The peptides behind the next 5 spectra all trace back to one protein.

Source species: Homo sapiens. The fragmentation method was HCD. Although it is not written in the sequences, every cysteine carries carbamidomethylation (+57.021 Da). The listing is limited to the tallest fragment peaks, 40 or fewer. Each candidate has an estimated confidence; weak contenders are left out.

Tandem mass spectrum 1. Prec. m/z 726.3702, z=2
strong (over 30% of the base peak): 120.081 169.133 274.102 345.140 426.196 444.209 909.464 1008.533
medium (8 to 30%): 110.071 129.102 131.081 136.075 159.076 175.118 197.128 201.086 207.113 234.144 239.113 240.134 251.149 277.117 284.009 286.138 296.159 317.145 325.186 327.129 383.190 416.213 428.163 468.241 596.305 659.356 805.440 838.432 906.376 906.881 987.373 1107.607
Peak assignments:
129.10: y1-18
131.08: a2
136.08: immonium Y
159.08: b2
234.14: y2
274.10: b3
286.14: internal DAV
317.15: a4
327.13: b4-18
345.14: b4
416.21: a5
426.20: b5-18
444.21: b5
468.24: y4
596.31: y5
838.43: y7
909.46: y8
1008.53: y9
1107.61: y10
Rank 1: SADAVVALEQYASK
Posterior probability: 99%

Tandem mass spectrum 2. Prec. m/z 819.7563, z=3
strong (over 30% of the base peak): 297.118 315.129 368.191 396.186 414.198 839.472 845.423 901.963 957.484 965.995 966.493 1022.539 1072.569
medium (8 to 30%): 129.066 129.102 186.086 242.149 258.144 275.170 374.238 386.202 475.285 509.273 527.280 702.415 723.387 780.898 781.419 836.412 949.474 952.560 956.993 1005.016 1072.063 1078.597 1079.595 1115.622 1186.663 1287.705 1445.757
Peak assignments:
129.10: y1-18
186.09: internal GQ
242.15: internal IQ
258.14: y2-17
275.17: y2
297.12: b3-18
315.13: b3
374.24: y3
386.20: a4
396.19: b4-18
414.20: b4
475.29: y4
509.27: b5-18
527.28: b5
702.42: y6
723.39: y13^2
780.90: y14^2
836.41: y15-18^2
839.47: y7
845.42: y15^2
901.96: y16^2
952.56: y8
956.99: y17-18^2
957.48: y17-17^2
966.00: y17^2
966.49: y17^2 isotope
1022.54: y18^2
1072.06: y19^2
1072.57: y19^2 isotope
1115.62: y9
1186.66: y10
1287.71: y11
1445.76: y13
Rank 1: EGQVIQLEDGTTAYIHQVTVQK
Posterior probability: 99%

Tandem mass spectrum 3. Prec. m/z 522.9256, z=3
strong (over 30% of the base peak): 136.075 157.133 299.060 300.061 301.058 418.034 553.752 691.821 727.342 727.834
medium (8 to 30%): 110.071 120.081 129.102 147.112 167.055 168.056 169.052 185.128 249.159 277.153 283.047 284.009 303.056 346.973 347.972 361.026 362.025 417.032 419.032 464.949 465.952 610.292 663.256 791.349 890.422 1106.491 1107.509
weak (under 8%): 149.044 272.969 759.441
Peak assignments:
136.08: immonium Y
157.13: a2
185.13: b2
553.75: y9^2
610.29: y10^2
663.26: y5
691.82: y11^2
727.34: y12^2
791.35: y6
890.42: y7
1106.49: y9
Rank 1: IAYLSEVKEERDD
Posterior probability: 99%

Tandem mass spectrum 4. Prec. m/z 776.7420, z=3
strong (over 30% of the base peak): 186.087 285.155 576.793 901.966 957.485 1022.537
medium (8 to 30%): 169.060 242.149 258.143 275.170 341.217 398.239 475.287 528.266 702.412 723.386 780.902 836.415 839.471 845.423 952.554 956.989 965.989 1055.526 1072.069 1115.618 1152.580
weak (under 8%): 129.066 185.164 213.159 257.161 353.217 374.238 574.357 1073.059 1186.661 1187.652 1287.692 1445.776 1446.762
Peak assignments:
169.06: b2-17
185.16: internal VI-28
186.09: b2
213.16: internal VI
242.15: internal IQ
257.16: a3
258.14: y2-17
275.17: y2
285.16: b3
341.22: internal QVI
374.24: y3
398.24: b4
475.29: y4
574.36: y5
702.41: y6
723.39: y13^2
780.90: y14^2
836.42: y15-18^2
839.47: y7
845.42: y15^2
901.97: y16^2
952.55: y8
956.99: y17-18^2
957.49: y17-17^2
965.99: y17^2
1022.54: y18^2
1072.07: y19^2
1115.62: y9
1186.66: y10
1287.69: y11
1445.78: y13
Rank 1: GQVIQLEDGTTAYIHQVTVQK
Posterior probability: 99%

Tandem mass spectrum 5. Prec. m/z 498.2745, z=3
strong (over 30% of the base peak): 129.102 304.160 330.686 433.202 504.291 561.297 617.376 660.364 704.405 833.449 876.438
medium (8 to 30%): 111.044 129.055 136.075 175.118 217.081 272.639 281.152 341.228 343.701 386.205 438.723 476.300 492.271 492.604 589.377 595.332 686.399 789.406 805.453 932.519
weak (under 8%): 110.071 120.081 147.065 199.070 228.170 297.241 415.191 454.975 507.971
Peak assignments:
136.08: immonium Y
175.12: y1
199.07: internal SE-18
217.08: internal SE
228.17: internal VK
272.64: y4-17^2
281.15: y4^2
304.16: y2
330.69: y5^2
341.23: b3
343.70: b6-18^2
386.21: y6-18^2
415.19: y3-18
433.20: y3
438.72: y7^2
492.27: prec-18^3
492.60: prec-18^3 isotope
504.29: b4
561.30: y4
589.38: a5
595.33: b10^2
617.38: b5
660.36: y5
686.40: b6-18
704.41: b6
789.41: y6
805.45: a7
833.45: b7
876.44: y7
932.52: b8
Rank 1: RIAYLSEVKEER
Posterior probability: 99%

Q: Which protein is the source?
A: Zinc finger protein 76 (ZNF76, P36508).

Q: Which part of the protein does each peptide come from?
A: EGQVIQLEDGTTAYIHQVTVQK (30-51), GQVIQLEDGTTAYIHQVTVQK (31-51), SADAVVALEQYASK (131-144), RIAYLSEVKEER (403-414), IAYLSEVKEERDD (404-416).

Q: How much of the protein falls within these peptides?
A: Of 570 residues, they cover 50 (9%).